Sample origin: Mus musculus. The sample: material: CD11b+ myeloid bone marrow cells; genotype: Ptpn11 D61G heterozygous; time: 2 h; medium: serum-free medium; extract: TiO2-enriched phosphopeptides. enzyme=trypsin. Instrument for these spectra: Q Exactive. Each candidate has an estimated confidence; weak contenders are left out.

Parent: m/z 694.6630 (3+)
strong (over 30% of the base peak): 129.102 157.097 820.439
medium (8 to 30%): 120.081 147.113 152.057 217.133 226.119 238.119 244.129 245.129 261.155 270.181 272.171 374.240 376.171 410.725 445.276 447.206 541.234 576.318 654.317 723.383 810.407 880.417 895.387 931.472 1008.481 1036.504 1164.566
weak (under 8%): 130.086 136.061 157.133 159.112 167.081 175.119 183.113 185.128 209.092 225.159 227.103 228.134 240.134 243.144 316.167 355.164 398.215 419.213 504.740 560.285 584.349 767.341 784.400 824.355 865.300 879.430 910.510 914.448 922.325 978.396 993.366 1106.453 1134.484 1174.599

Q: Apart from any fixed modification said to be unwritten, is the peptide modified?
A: Yes. To be listed: phosphorylation on S8.

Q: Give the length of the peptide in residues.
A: 18 residues.

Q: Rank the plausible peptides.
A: GVLADRES[Phospho]PEQPFMALNK
Estimated confidence: very strong

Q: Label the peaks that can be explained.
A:
* 120.081 = F immonium
* 129.102 = a2
* 130.086 = y1-NH3
* 147.113 = y1
* 157.097 = b2
* 157.133 = internal-LA-CO
* 185.128 = internal-LA
* 209.092 = internal-PE-H2O
* 217.133 = internal-PF-CO
* 226.119 = internal-QP
* 227.103 = internal-PE
* 228.134 = internal-LN
* 243.144 = y2-H2O
* 244.129 = y2-NH3
* 245.129 = internal-PF
* 261.155 = y2
* 270.181 = b3
* 316.167 = internal-MAL
* 355.164 = internal-PEQ
* 374.240 = y3
* 376.171 = internal-PFM
* 410.725 = y7²⁺
* 445.276 = y4
* 447.206 = internal-PFMA
* 576.318 = y5
* 723.383 = y6
* 810.407 = b8-H3PO4
* 820.439 = y7
* 914.448 = y16-H3PO4²⁺
* 931.472 = y8-NH3
* 1036.504 = b10-H3PO4
* 1134.484 = b10
* 1164.566 = b11-H3PO4
* 1174.599 = y10